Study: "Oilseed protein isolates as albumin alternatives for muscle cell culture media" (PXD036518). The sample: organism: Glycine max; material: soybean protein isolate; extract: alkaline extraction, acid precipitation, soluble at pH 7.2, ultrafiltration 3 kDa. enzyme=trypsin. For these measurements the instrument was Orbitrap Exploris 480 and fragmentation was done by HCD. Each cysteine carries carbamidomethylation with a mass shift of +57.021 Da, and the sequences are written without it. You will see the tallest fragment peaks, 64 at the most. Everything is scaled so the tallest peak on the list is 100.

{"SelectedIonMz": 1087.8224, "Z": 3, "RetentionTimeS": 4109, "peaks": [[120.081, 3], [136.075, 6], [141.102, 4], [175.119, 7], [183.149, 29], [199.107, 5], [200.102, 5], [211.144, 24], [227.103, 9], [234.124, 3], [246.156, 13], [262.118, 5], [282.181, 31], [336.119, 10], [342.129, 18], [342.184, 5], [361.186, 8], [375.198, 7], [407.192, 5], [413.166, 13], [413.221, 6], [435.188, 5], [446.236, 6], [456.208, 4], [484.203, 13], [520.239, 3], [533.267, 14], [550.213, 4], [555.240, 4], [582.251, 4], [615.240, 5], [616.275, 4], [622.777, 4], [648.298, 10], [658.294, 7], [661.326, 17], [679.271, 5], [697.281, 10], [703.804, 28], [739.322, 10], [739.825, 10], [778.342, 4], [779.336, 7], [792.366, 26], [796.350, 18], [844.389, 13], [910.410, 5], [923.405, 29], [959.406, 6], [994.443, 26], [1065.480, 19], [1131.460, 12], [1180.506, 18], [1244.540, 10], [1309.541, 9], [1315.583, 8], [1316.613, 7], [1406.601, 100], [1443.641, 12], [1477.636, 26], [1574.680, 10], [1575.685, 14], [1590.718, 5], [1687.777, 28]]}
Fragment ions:
175.119 y1
246.156 y2
375.198 y3
446.236 y4
533.267 y5
661.326 y6
792.366 y7
923.405 y8
994.443 y9
1065.480 y10
1180.506 y11
1309.541 y12
1406.601 y13
703.804 y13²⁺
1477.636 y14
739.322 y14²⁺
1590.718 y15
1687.777 y16
844.389 y16²⁺
336.119 b3
435.188 b4
582.251 b5
697.281 b6
796.350 b7
959.406 b8
1131.460 b10
1244.540 b11
1315.583 b12
1443.641 b13
1574.680 b14
679.271 b6-H2O
778.342 b7-H2O
407.192 a4
183.149 int PI-CO
199.107 int PE-CO
200.102 int AQ
211.144 int PI
227.103 int PE
282.181 int PIA
342.129 int PED
342.184 int MPI
413.166 int APED
413.221 int MPIA
484.203 int PEDAA
615.240 int PEDAAM
120.081 imm F
136.075 imm Y
739.825 y14²⁺+i
1575.685 b14+i
Match: YGDVFDVYGDLAQMPIAPEDAAMMQSAEAR, 99%
PTMs: none | Formula: C141H213N35O48S3 | Theoretical neutral mass: 3260.4464 Da | Precursor error: -0.3 ppm | Share of listed intensity explained: 90% | Bond coverage: 26 of 29